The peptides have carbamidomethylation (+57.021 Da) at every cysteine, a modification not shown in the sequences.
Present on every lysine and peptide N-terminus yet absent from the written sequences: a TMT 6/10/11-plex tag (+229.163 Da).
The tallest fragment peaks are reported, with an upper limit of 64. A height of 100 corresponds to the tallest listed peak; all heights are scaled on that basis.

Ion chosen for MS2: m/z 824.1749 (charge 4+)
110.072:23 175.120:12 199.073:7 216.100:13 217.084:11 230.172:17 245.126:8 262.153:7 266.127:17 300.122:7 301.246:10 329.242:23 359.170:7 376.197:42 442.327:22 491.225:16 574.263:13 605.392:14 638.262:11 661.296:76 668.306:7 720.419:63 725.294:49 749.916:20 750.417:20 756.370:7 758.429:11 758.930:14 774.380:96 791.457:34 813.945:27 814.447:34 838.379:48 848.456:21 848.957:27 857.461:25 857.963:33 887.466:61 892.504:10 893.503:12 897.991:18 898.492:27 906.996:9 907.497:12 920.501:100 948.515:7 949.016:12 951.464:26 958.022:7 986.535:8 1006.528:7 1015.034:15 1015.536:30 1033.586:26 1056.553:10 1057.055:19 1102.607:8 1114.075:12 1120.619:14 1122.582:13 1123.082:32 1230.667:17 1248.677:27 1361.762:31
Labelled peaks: y1 +R at 175.120 | y2 +S at 262.153 | y3 +N at 376.197 | y4 +D at 491.225 | y5 +M[Oxidation] at 638.262 | y6 +S at 725.294 | y7 +L at 838.379 | y8 +I at 951.464 | b1 +V at 329.242 | b2 +L at 442.327 | b3 +Y at 605.392 | b4 +D at 720.419 | b5 +A at 791.457 | b6 +E at 920.501 | b7 +I at 1033.586 | b8 +S at 1120.619 | b9 +Q at 1248.677 | b10 +I at 1361.762 | b11^2 +H at 749.916 | b12^2 +Q at 813.945 | b13^2 +S at 857.461 | b14^2 +V at 906.996 | b16^2 +TD at 1015.034 | b18^2 +TN at 1122.582 | y2-NH3 at 245.126 | y3-NH3 at 359.170 | y5-CH4SO at 574.263 | y6-CH4SO at 661.296 | y7-CH4SO at 774.380 | y8-CH4SO at 887.466 | y9-CH4SO at 986.535 | b8-H2O at 1102.607 | b9-H2O at 1230.667 | b13-H2O^2 at 848.456 | b14-H2O^2 at 897.991 | b15-H2O^2 at 948.515 | b15-NH3^2 at 949.016 | b16-NH3^2 at 1006.528 | b17-H2O^2 at 1056.553 | b17-NH3^2 at 1057.055 | b18-NH3^2 at 1114.075 | a1 at 301.246 | a6 at 892.504 | internal TD-H2O at 199.073 | internal SQ at 216.100 | internal TD at 217.084 | internal HQ at 266.127 | imm H at 110.072 | whole tag at 230.172 | b11^2+i at 750.417 | b12^2+i at 814.447 | b13-H2O^2+i at 848.957 | b13^2+i at 857.963 | b14-H2O^2+i at 898.492 | b14^2+i at 907.497 | b16^2+i at 1015.536 | b18^2+i at 1123.082
Candidate peptides:
* VLYDAEISQIHQSVTDTNVILSM[Oxidation]DNSR | 99%
Calculated monoisotopic mass: 3292.6448 Da
Intensity explained: 96%
Cleavages seen: 24 of 26
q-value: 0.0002
From protein: Keratin, type II cytoskeletal 2 epidermal (KRT2, P35908)
Species: Homo sapiens
Neutral mass: 3292.670 Da

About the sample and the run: Organism of origin: Desulfitobacterium hafniense DCB-2. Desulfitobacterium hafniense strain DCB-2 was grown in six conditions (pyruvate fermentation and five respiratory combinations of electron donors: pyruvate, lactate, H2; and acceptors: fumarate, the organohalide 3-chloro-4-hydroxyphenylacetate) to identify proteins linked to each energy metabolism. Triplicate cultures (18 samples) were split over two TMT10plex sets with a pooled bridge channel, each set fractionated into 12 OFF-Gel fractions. Sample details: strain: DCB-2; material: cells; extract: OFF-Gel peptide fraction; fraction: 01. Proteins were cut into peptides with trypsin. Instrument: Orbitrap Fusion Lumos (fragmentation by HCD).